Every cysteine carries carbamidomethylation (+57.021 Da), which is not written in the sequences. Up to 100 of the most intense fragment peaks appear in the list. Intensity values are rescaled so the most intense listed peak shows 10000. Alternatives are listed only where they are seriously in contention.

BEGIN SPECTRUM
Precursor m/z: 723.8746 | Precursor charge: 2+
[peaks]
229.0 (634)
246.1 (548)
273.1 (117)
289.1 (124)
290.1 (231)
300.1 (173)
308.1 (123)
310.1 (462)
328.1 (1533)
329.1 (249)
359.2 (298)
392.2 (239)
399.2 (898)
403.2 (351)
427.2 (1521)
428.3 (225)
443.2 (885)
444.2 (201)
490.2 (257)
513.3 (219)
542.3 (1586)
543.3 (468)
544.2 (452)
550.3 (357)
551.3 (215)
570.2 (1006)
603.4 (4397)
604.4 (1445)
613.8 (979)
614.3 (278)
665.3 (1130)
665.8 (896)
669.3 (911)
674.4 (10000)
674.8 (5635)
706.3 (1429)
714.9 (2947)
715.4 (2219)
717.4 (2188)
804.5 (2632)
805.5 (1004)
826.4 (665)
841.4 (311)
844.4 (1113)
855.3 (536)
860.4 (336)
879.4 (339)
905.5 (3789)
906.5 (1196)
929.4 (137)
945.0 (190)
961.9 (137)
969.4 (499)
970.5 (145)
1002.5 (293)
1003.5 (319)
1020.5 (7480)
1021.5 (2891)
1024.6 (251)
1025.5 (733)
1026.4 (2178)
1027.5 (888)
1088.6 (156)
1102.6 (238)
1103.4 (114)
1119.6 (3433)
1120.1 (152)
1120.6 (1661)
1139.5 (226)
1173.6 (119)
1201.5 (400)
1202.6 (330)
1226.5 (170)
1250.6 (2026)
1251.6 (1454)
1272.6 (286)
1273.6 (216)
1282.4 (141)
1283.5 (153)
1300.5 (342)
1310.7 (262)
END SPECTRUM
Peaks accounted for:
y2 +AR	246.1
y5 +PFI	603.4
y6 +N	717.4
y7 +S	804.5
y8 +T	905.5
y9 +D	1020.5
y10 +V	1119.6
y11 +M	1250.6
y12++ +P	674.4
b3 +VPM	328.1
b4 +V	427.2
b5 +D	542.3
b8 +TSN	844.4
b10 +PF	1088.6
b11 +I	1201.5
b12 +A	1272.6
y9-H2O	1002.5
y9-NH3	1003.5
y10-NH3	1102.6
y12-H2O++	665.3
b3-H2O	310.1
b8-H2O	826.4
a4	399.2
parent-H2O++	714.9
b4 M+1	428.3
b5 M+1	543.3
y5 M+1	604.4
y7 M+1	805.5
y8 M+1	906.5
y9 M+1	1021.5
y10-NH3 M+1	1103.4
b11 M+1	1202.6
y11 M+1	1251.6
b12 M+1	1273.6
Peptide matches:
1) VPMVDTSNPFIAR (confidence 99%)
Modified residues: none; Calculated mass: 1445.7337 Da; Precursor error: +0.7 ppm; Share of listed intensity explained: 68%; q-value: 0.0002; Protein match: Phosphoribulokinase (BAE27_08340, A0A1E7YM60); Protein positions: 208-220; Measured neutral mass: 1445.735 Da

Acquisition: The sample was prepared from Acidithiobacillus caldus. Sample details: material: planktonic cells. The digesting enzyme was trypsin. For these measurements the instrument was LTQ Orbitrap Elite. MS2 resolution: low (0.5 m/z tolerance).